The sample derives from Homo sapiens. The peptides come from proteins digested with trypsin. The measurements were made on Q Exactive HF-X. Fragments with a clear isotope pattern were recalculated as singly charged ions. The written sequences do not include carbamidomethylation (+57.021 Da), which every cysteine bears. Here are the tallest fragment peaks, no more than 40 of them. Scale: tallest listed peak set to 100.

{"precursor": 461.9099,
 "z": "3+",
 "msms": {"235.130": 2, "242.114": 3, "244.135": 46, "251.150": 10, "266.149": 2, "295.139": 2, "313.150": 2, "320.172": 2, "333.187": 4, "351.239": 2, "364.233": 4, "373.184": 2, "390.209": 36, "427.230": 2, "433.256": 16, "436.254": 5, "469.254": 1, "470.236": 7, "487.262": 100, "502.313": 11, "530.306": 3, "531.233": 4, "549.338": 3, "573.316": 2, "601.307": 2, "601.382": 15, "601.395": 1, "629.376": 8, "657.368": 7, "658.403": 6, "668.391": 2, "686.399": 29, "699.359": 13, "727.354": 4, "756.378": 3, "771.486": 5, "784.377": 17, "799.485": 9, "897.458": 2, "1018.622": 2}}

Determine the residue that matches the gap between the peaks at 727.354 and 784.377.
It works out to 57.023, which fits glycine (G) (residue mass 57.021).

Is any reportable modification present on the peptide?
Yes. Modification(s): phosphorylation on S4.

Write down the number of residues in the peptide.
Peptide length = 13 residues.

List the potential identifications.
LHLS(ph)PVGIPGSAR (prob. 99%)

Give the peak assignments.
333.19 y3 +SAR | 390.21 y4 +G | 487.26 y5 +P | 244.14 y5^2+ | 657.37 y7 +GI | 251.15 b2 +LH | 364.23 b3 +L | 531.23 b4 +S(ph) | 727.35 b6 +PV | 784.38 b7 +G | 897.46 b8 +I | 373.18 y4-NH3 | 469.25 y5-H2O | 470.24 y5-NH3 | 235.13 y5-H2O^2+ | 433.26 b4-H3PO4 | 530.31 b5-H3PO4 | 629.38 b6-H3PO4 | 686.40 b7-H3PO4 | 799.49 b8-H3PO4 | 699.36 a6 | 756.38 a7 | 242.11 internal PGS | 313.15 internal PGSA

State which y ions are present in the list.
y3, y4, y5 and y7.

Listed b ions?
b2, b3, b4, b6, b7 and b8.